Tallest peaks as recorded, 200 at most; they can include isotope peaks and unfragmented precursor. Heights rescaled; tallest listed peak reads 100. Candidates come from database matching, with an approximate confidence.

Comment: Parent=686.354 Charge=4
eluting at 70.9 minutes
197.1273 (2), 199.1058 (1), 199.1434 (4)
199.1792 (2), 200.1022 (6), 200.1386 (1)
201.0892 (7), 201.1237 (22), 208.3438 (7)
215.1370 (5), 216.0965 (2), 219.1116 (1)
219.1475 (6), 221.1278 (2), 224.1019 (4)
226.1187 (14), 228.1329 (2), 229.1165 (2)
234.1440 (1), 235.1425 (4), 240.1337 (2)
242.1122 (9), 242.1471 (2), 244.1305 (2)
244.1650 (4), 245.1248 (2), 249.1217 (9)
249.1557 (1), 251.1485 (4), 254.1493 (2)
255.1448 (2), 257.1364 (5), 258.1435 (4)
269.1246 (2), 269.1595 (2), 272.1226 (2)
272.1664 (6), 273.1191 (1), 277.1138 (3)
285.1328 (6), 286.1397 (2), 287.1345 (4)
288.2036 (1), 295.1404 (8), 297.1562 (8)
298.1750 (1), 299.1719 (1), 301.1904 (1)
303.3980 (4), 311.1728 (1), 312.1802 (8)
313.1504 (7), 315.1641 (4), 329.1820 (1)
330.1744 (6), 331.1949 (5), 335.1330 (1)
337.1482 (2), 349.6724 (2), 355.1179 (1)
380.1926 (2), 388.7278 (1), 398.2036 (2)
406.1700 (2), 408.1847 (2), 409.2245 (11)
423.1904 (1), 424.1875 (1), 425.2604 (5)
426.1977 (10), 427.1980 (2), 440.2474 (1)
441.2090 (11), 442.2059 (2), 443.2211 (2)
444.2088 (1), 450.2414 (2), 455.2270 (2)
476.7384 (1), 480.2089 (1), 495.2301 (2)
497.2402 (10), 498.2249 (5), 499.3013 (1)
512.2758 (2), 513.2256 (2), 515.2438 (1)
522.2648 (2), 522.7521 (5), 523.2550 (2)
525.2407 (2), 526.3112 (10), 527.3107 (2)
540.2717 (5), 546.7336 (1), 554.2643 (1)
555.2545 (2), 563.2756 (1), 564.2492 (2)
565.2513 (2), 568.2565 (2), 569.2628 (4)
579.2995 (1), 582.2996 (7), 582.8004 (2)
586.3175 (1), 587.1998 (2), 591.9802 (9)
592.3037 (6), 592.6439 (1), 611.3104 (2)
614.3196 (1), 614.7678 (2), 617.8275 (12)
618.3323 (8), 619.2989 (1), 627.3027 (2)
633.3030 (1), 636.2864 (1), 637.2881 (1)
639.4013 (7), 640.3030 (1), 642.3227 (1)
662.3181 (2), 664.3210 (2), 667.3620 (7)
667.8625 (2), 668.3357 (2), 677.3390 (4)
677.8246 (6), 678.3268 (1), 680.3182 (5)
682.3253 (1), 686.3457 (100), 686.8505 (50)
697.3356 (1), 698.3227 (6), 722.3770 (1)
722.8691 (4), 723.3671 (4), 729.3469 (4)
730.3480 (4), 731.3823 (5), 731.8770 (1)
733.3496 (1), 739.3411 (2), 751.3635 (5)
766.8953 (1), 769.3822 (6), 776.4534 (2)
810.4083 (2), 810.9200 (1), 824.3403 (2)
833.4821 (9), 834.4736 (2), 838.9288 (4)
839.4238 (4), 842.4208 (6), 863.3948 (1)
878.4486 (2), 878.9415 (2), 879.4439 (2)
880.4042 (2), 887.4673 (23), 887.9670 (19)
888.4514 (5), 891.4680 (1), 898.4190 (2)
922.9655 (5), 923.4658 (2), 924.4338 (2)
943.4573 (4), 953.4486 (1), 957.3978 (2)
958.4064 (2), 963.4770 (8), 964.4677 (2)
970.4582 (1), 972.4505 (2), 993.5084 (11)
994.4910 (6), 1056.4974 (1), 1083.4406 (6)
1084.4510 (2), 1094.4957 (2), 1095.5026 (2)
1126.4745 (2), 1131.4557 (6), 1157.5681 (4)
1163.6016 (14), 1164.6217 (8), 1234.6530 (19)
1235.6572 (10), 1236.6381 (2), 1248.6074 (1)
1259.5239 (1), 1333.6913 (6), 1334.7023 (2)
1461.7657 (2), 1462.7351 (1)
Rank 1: SLAGGSPGAAEAPGSAQVAGLC(+57.02)GHLTLHR - 99%
Modifications: carbamidomethylation on C22
Formula: C115H188N38O38S
Calculated mass: 2741.3667 Da
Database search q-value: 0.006
Source protein: Amyloid beta precursor like protein 1 (APLP1, A0ABI8A173)
Position in protein: 39-67
Precursor neutral mass: 2741.387 Da
Peptide ends: one end was not made by the enzyme
Matched peaks: precursor^4 = 686.3457, y17^2 = 887.4673, b2 = 201.1237, y17^2 iso1 = 887.9670, y11 = 1234.6530, y10 = 1163.6016, int(PGA) = 226.1187, y11^2 = 617.8275, y8 = 993.5084, int(PGSAQ) = 441.2090, int(PGAAE) = 426.1977, y4 = 526.3112, y11 iso1 = 1235.6572, y17^3 = 591.9802, y7 = 833.4821, int(GSP) = 242.1122, y2 = 312.1802, int(PGAA) = 297.1562, y11^2 iso1 = 618.3323, y5 = 639.4013, int(SPGA) = 313.1504, y12^2 = 667.3620, y10^2 = 582.2996, b10 = 769.3822, int(GAA) = 200.1022, y12 = 1333.6913, y18^2 = 922.9655, y13^2 = 731.3823, y3 = 425.2604, b10-18 = 751.3635, y13-17^2 iso1 = 723.3671, y13-17^2 = 722.8691, y16^2 iso1 = 839.4238, int(SAQ) = 287.1345, y16^2 = 838.9288, a3 = 244.1650, int(GSP-18) = 224.1019, b11-18 = 880.4042, y4-17^2 = 255.1448, y18^2 iso1 = 923.4658, b6-18 = 455.2270, y12 iso1 = 1334.7023, y17-17^2 = 878.9415, b11 = 898.4190, b8 = 627.3027, int(VAG) = 228.1329, y6 = 776.4534, y13 = 1461.7657, int(AAE) = 272.1226, y17-18^2 = 878.4486, int(PGAAE) iso1 = 427.1980, y17-17^2 iso1 = 879.4439, y12^2 iso1 = 667.8625, int(GSA) = 216.0965, y10^2 iso1 = 582.8004, y4 iso1 = 527.3107, b3-18 = 254.1493, int(SAQ-18) = 269.1246, b4 = 329.1820, int(AGGS) = 273.1191, y14^2 = 766.8953, y6^2 = 388.7278, y13-18^2 = 722.3770, b4-18 = 311.1728, int(C(+57.02)GH) = 355.1179, int(AQV) = 299.1719

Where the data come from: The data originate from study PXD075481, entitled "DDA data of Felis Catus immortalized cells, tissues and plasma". The sample material stems from Felis catus. Experimental condition: material: brain tissue; health: healthy. Cleaved with trypsin. MS/MS on Q Exactive HF, fragmentation by HCD.